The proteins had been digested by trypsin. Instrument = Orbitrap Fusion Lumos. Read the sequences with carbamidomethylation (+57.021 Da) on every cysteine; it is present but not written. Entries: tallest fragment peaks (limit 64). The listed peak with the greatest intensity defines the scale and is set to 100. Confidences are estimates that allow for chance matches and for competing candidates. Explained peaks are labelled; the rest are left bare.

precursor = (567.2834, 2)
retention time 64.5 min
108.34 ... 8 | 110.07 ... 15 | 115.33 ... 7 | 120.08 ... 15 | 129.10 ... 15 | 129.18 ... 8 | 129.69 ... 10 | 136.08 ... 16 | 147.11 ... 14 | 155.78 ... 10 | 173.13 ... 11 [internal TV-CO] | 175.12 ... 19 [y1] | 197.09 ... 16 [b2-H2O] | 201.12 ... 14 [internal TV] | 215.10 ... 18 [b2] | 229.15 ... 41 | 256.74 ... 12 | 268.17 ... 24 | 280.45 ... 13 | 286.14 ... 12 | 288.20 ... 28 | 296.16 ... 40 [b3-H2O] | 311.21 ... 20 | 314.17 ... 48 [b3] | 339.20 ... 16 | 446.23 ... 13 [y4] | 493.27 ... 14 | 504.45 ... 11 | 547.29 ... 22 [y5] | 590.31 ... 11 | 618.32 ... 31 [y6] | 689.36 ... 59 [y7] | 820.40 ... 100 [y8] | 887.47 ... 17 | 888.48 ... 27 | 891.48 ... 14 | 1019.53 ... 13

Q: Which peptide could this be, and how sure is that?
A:
1. [Acetyl]-ATVMAATAAER, probability 99%

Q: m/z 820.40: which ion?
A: The peak at m/z 820.40 comes from y8, that is, the last 8 residues (MAATAAER), charge 1+.

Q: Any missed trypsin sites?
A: There are none.

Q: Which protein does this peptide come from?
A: Protein rogdi homolog (ROGDI, Q9GZN7), residues 2 to 12.